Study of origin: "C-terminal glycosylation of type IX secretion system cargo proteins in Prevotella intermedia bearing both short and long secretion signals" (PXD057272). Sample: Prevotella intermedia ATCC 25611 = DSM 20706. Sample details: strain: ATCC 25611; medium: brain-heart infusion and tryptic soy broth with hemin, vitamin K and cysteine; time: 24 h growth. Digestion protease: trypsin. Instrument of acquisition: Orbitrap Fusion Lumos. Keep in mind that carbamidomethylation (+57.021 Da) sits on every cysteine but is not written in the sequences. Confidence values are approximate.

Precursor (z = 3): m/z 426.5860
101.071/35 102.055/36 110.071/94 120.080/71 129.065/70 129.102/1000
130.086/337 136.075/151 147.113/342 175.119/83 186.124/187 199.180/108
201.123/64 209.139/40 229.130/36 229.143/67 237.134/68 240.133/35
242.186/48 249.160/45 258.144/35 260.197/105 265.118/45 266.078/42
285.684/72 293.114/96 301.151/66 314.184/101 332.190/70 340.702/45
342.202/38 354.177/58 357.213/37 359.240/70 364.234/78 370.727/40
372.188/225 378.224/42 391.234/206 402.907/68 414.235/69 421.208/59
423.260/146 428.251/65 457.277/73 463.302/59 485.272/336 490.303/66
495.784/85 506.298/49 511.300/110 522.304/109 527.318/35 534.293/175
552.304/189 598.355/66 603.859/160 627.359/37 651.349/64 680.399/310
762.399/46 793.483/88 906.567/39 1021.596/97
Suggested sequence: AGKDLIKEYLK, 0.99
Modifications: none
Chemical formula: C59H100N14O17
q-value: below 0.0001
Order not shown by the fragments: none
Interpreted peaks: a2 (101.071) | immonium E (102.055) | b3-H2O^2+ (120.080) | b2 (129.065) | y1-H2O (129.102) | y1-NH3 (130.086) | immonium Y (136.075) | y1 (147.113) | int. GK (186.124) | b3-NH3 (240.133) | y2-H2O (242.186) | int. KE (258.144) | y2 (260.197) | int. EY-CO (265.118) | int. EY (293.114) | int. GKD (301.151) | y5-NH3^2+ (332.190) | y5^2+ (340.702) | int. DLI (342.202) | b4-H2O (354.177) | int. KDL (357.213) | b4 (372.188) | y10^3+ (402.907) | int. GKDL (414.235) | int. KEY (421.208) | y3 (423.260) | b8^2+ (428.251) | a5 (457.277) | b5 (485.272) | y8^2+ (511.300) | y4-H2O (534.293) | y4 (552.304) | b6 (598.355) | y10^2+ (603.859) | y5 (680.399) | y6 (793.483) | y7 (906.567) | y8 (1021.596)
Apparently also in the isolation window: LLHVPFK (2+), giving b3 (364.234) | y3 (391.234) | b4 (463.302) | y4 (490.303) | y5 (627.359)